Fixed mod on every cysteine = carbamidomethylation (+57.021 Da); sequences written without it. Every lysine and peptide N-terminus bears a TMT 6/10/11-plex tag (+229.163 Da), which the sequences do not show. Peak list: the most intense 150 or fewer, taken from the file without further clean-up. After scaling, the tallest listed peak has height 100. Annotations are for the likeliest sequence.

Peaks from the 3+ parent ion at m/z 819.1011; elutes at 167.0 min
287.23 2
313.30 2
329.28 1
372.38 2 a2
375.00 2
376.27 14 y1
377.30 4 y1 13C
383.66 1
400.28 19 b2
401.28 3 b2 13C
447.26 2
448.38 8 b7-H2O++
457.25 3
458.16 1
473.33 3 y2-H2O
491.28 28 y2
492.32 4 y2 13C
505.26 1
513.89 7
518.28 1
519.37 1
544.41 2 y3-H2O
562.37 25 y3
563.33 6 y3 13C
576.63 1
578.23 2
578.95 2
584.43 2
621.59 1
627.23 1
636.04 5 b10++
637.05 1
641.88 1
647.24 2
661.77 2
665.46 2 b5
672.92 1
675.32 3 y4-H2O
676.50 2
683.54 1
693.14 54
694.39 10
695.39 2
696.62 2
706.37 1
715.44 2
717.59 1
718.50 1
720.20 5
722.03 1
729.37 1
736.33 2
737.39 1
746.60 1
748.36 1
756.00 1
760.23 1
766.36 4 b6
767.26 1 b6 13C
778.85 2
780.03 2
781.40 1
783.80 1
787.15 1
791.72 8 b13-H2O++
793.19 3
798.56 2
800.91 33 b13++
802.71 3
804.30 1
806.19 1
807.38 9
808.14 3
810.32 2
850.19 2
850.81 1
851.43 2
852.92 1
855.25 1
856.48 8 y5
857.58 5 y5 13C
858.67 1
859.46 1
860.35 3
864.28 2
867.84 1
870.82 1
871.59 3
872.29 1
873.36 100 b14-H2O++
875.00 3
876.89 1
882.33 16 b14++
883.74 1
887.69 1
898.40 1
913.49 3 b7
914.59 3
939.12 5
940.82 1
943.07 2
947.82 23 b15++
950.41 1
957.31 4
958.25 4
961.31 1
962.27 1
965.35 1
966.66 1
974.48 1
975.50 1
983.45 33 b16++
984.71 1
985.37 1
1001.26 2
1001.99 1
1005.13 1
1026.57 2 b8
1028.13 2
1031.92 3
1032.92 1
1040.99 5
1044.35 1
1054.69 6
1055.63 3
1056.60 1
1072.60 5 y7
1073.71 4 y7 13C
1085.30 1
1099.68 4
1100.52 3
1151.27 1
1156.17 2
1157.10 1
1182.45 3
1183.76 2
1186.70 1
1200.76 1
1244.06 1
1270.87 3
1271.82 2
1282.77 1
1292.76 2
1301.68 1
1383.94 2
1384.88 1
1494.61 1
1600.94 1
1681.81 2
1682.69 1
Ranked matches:
* GIPPATFIEDLDTYMADK, very strong, 99%
Monoisotopic mass: 2454.2758 Da
Intensity explained: 57%
Cleavages seen: 12 of 17
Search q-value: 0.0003
Source protein: Prefoldin subunit 3 (PAPYR_6203, A0ABQ8UH28)
Location: 25-42
Observed mass: 2454.281 Da
Residues the ladder does not order: G1-I2, P3-A5, E9-D10, D12-T13

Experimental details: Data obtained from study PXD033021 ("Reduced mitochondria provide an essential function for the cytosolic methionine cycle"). The analysed material came from Paratrimastix pyriformis. Recorded for this sample: material: cells; tmt channels: differential centrifugation subcellular fractions (LOPIT). The protein sample was treated with trypsin for digestion. The spectra come from Orbitrap Fusion, and fragmentation was by CID. The fragment scans are low resolution (about ±0.5 m/z).